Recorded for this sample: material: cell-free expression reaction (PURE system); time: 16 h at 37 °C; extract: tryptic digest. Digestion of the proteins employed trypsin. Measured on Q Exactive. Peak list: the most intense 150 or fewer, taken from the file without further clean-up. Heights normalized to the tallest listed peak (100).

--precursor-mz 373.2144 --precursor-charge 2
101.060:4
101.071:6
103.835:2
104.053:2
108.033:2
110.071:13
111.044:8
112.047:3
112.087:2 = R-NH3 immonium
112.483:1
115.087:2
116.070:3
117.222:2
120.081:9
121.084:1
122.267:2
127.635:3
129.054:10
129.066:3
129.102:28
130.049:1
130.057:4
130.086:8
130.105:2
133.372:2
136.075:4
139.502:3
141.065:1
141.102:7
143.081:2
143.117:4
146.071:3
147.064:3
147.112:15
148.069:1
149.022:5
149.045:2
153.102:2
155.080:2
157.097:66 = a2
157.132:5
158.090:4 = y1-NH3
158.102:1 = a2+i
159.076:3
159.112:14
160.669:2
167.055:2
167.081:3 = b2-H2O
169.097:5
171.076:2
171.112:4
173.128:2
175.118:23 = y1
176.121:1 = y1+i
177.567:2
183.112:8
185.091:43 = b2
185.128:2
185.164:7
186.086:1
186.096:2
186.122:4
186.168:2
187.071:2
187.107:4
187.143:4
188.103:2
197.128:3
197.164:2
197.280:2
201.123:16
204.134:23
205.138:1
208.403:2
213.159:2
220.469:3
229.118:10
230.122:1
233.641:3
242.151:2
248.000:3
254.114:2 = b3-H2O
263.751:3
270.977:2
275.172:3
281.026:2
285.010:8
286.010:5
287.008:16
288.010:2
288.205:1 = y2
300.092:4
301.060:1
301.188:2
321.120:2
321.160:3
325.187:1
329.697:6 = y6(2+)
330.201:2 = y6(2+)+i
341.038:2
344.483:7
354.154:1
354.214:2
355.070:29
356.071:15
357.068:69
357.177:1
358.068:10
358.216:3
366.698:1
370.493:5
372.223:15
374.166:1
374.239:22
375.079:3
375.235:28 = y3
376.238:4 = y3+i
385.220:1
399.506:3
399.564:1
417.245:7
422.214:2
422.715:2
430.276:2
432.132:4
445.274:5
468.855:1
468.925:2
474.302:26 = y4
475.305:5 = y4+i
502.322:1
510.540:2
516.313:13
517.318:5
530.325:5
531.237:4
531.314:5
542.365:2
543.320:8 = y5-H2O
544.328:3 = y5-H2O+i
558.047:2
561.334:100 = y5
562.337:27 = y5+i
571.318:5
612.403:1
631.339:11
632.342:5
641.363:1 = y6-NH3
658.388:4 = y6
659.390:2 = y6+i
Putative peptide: SPSVSLR
ID confidence: 0.95
Modifications: none | Formula: C31H56N10O11 | Monoisotopic mass: 744.4130 Da | Cleavages seen: 6 of 6 | Precursor neutral mass: 744.414 Da | Order taken from the database: none